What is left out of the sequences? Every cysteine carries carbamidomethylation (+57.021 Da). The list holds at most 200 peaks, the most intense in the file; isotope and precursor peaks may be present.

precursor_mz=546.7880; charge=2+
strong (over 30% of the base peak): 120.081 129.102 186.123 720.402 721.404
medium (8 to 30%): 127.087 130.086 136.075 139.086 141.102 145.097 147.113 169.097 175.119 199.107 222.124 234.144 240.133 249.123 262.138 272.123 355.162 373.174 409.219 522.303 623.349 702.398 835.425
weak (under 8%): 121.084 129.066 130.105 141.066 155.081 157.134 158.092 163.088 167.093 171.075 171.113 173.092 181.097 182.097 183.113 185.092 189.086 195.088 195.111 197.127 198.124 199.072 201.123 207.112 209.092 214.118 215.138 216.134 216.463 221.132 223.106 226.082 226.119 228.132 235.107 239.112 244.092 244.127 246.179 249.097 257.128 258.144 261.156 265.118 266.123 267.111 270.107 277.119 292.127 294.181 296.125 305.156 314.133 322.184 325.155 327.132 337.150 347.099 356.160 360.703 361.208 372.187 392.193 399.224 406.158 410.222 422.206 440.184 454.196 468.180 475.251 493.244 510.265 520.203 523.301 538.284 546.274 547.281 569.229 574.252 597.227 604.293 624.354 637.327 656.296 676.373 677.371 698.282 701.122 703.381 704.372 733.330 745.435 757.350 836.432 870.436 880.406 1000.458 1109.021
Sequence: EKDPTLSFR (confidence 0.99)
Modified residues: none; Formula: C48H77N13O16; Calculated monoisotopic mass: 1091.5611 Da; Matched intensity: 38%; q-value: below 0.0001; Protein match: Succinate dehydrogenase iron-sulfur subunit (sdhB, B4ESQ8); Order not fixed by the main ion series: E1-K2
Assignments: 120.081 immonium F | 121.084 immonium F M+1 | 158.092 y1-NH3 | 175.119 y1 | 240.133 b2-H2O | 258.144 b2 | 296.125 internal DPT-H2O | 305.156 y2-NH3 | 314.133 internal DPT | 322.184 y2 | 355.162 b3-H2O | 360.703 y6 2+ | 373.174 b3 | 392.193 y3-NH3 | 399.224 internal PTLS | 409.219 y3 | 410.222 y3 M+1 | 522.303 y4 | 523.301 y4 M+1 | 623.349 y5 | 624.354 y5 M+1 | 702.398 y6-H2O | 703.381 y6-NH3 | 720.402 y6 | 721.404 y6 M+1 | 835.425 y7 | 836.432 y7 M+1
Apparently also in the isolation window: ATDSAGHELTYAGMSK/3 at m/z 546.92, with 147.113 y1 | 173.092 b2 | 234.144 y2 | 422.206 y4 | 493.244 y5 | 757.350 y7 | 870.436 y8

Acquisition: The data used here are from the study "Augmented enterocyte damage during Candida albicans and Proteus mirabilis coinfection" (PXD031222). The study covers Candida albicans and Proteus mirabilis HI4320. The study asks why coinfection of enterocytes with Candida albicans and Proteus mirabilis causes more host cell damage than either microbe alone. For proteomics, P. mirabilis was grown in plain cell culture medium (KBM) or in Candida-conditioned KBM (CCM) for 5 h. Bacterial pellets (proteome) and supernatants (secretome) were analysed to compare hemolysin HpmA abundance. Recorded for this sample: strain: HI4320; medium: KBM cell culture medium; treatment: none (unconditioned medium); time: 5 h. The proteins underwent trypsin digestion. Run on Q Exactive HF.